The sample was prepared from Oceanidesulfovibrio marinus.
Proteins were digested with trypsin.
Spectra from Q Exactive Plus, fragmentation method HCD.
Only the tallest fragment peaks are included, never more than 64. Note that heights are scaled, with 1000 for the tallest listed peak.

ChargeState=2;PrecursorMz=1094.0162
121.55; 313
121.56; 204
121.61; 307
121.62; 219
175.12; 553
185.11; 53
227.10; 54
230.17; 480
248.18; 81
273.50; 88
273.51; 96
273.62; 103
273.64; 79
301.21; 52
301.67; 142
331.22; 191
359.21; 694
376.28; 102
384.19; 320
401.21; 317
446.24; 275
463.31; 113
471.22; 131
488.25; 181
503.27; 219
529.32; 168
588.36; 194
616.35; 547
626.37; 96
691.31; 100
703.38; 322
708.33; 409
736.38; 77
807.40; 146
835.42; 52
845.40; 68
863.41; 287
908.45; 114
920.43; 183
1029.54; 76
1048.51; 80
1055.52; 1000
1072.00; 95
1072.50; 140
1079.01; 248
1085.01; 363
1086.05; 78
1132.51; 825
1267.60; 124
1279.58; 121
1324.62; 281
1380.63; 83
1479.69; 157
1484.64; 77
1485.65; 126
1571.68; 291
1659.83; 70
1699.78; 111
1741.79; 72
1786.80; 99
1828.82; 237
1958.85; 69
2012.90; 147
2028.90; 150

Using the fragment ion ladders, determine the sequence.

Charge 2+ and m/z 1094.0162 put the neutral mass of the precursor at 2186.018 Da.

y series, read from the C-terminus, starting from water plus a proton (19.018):
y1 175.12: +156.10 = R
y3 401.21: +226.09 = possibly E + P
y4 488.25: +87.04 = S
y6 708.33: +220.08 = possibly G + Y
y7 807.40: +99.07 = V
y8 908.45: +101.05 = T
y9 1055.52: +147.07 = F
y11 1267.60: +212.08 = possibly D + P
y12 1324.62: +57.02 = G
y13 1484.64: +160.02 = C(+57.02)
y14 1571.68: +87.04 = S
y16 1741.79: +170.11 = possibly A + V, or G + L/I
y17 1828.82: +87.03 = S
Remainder from the last y ion to MH+: 358.21 = E with the terminal +229.16

From a start of one proton (1.007), the b ions read from the N-terminal end:
b1 359.21: +358.20 = E with the terminal +229.16
b2 446.24: +87.03 = S
b3 503.27: +57.03 = G
b4 616.35: +113.08 = L/I
b5 703.38: +87.03 = S
b6 863.41: +160.03 = C(+57.02)
b7 920.43: +57.02 = G
b9 1132.51: +212.08 = possibly D + P
b10 1279.58: +147.07 = F
b11 1380.63: +101.05 = T
b12 1479.69: +99.06 = V
b14 1699.78: +220.09 = possibly G + Y
b15 1786.80: +87.02 = S
b17 2012.90: +226.10 = possibly E + P
From the final b ion to the full peptide (MH+, water subtracted): 156.11 = R

Combined: [+229.1629]-ESGLSC[+57.0215]G<gap 212.08>FTV<gap 220.09>S<gap 226.10>R. These steps give only the mass of each gap. Any L could be I.

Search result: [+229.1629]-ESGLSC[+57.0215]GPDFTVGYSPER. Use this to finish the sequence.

PD weighs 212.080, for the gap of 212.08.
GY weighs 220.085, for the gap of 220.09.
PE weighs 226.095, for the gap of 226.10.
Whole peptide: calculated 2186.015 Da, measured 2186.018.

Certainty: very strong
Annotated peaks:
  175.12 y1
  401.21 y3
  488.25 y4
  708.33 y6
  807.40 y7
  908.45 y8
  1055.52 y9
  1267.60 y11
  1324.62 y12
  1484.64 y13
  1571.68 y14
  1741.79 y16
  1828.82 y17
  359.21 b1
  446.24 b2
  503.27 b3
  616.35 b4
  703.38 b5
  863.41 b6
  920.43 b7
  1132.51 b9
  1279.58 b10
  1380.63 b11
  1479.69 b12
  1699.78 b14
  1786.80 b15
  2012.90 b17
  384.19 y3-NH3
  471.22 y4-NH3
  691.31 y6-NH3
  845.40 b6-H2O
  331.22 a1
  588.36 a4
  835.42 a6
  1085.01 parent-H2O(2+)
  227.10 int(PE)
  230.17 whole tag
  1485.65 y13 M+1